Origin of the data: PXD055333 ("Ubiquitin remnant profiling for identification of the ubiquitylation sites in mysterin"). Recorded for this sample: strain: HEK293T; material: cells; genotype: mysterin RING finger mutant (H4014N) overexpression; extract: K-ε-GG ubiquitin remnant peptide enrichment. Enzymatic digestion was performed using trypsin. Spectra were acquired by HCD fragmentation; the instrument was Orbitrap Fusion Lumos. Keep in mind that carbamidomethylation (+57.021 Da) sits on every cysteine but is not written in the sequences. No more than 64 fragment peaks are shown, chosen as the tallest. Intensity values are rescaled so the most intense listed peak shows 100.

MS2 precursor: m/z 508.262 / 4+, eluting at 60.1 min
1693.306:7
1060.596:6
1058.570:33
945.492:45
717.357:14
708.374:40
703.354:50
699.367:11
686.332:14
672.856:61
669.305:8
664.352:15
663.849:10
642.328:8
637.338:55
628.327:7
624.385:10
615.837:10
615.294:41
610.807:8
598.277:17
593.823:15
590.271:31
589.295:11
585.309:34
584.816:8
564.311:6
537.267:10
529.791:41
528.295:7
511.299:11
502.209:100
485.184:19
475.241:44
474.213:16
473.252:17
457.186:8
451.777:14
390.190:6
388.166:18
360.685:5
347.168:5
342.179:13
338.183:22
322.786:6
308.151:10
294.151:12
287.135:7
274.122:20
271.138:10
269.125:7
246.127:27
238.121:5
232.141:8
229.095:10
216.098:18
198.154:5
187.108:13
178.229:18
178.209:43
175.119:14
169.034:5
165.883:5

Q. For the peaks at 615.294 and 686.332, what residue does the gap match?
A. They sit 71.038 apart, and that matches alanine (A) (residue mass 71.037).

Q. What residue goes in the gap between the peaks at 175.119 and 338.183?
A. The observed gap, 163.064, agrees with the residue mass of tyrosine (Y), 163.063.

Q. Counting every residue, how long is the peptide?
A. It contains 16 residues.

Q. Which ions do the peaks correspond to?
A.
b4 502.209
y10(2+) 672.856
y9(2+) 637.338
y5 703.354
y6 945.492
y3 475.241
y7(2+) 529.791
b5 615.294
y11(2+) 708.374
y8-17(2+) 585.309
y7 1058.570
y4 590.271
a2 246.127
y2 338.183
b2 274.122
b4-17 485.184
internal-SQ 216.098
b3 388.166
y6(2+) 473.252
a4 474.213
y8(2+) 593.823
b11(2+) 664.352
y1 175.119
b6 686.332
internal-LNN 342.179
y11-18(2+) 699.367
internal-NN 229.095
y10-18(2+) 663.849
y8-18(2+) 584.816
b6-17 669.305
y9-18(2+) 628.327
internal-ASQ 287.135
internal-ASQ-18 269.125
y3(2+) 238.121

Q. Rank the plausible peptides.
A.
#1 CLNNLAASQLK(+114.04)LDHYR	99%

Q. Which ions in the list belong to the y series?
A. y1, y2, y3, y4, y5, y6, y7, y8, y9, y10 and y11.

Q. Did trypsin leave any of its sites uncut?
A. No missed sites.

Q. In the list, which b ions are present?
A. b2, b3, b4, b5, b6 and b11.